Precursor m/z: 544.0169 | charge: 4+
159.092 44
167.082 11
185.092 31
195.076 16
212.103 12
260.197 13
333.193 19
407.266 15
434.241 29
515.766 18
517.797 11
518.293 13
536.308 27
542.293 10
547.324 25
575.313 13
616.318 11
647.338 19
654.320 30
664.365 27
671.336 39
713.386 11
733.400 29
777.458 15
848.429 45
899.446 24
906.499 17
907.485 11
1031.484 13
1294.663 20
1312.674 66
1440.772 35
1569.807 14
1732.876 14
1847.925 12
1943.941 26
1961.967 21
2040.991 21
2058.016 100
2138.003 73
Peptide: DPNNYEKYDKEIQEFLK (secure, 99%)
Chemical formula: C98H145N23O33; Calculated mass: 2172.0375 Da; Precursor mass error: +0.5 ppm; Intensity explained: 57%; Bond coverage: 15 of 16; From protein: Lipocalin/cytosolic fatty-acid binding domain-containing protein (NEMVEDRAFT_v1g170611, A7SH61); Neutral mass: 2172.038 Da; Order not shown by the fragments: L16-K17
Fragment ions: [(185.092, "a2"), (195.076, "b2-H2O"), (212.103, "PN internal"), (260.197, "y2"), (407.266, "y3"), (517.797, "y8++"), (518.293, "y4-H2O"), (536.308, "y4"), (575.313, "y9++"), (616.318, "y14+++"), (647.338, "y5-NH3"), (654.320, "y15+++"), (664.365, "y5"), (777.458, "y6"), (906.499, "y7"), (1294.663, "y10-H2O"), (1312.674, "y10"), (1440.772, "y11"), (1569.807, "y12"), (1732.876, "y13"), (1943.941, "y15-NH3"), (2040.991, "y16-NH3"), (2058.016, "y16")]

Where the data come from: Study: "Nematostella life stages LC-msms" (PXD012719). Sample origin: Nematostella vectensis. The peptides come from proteins digested with trypsin. MS used: Q Exactive. The peak lists were processed by MaxQuant, which moves fragments of known charge to their 1+ m/z.